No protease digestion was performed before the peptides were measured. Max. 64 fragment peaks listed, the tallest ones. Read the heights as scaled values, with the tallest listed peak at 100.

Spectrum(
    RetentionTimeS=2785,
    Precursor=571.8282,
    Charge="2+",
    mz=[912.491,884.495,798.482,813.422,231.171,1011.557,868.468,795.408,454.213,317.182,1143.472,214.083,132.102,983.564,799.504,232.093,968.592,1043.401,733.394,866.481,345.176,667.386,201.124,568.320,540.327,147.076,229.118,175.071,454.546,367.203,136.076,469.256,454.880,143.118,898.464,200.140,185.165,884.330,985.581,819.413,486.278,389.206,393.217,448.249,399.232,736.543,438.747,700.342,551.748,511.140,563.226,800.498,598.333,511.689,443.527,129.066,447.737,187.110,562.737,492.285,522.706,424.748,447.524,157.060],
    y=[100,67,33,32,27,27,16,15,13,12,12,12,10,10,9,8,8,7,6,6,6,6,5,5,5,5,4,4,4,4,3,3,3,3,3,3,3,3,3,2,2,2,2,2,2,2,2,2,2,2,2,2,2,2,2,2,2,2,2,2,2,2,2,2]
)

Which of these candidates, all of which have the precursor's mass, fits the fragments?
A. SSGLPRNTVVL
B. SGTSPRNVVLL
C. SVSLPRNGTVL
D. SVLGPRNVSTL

(A)

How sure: 99%
Fragment ions: y1 132.102, a2 147.076, b2-H2O 157.060, b2 175.071, int(TV) 201.124, b3-H2O 214.083, y2 231.171, b3 232.093, a4 317.182, b4 345.176, int(PRNTV) 568.320, b6 598.333, int(PRNTVV) 667.386, b8-H2O 795.408, y7 798.482, b8 813.422, a9 884.495, b9 912.491, y9 968.592, a10 983.564, b10 1011.557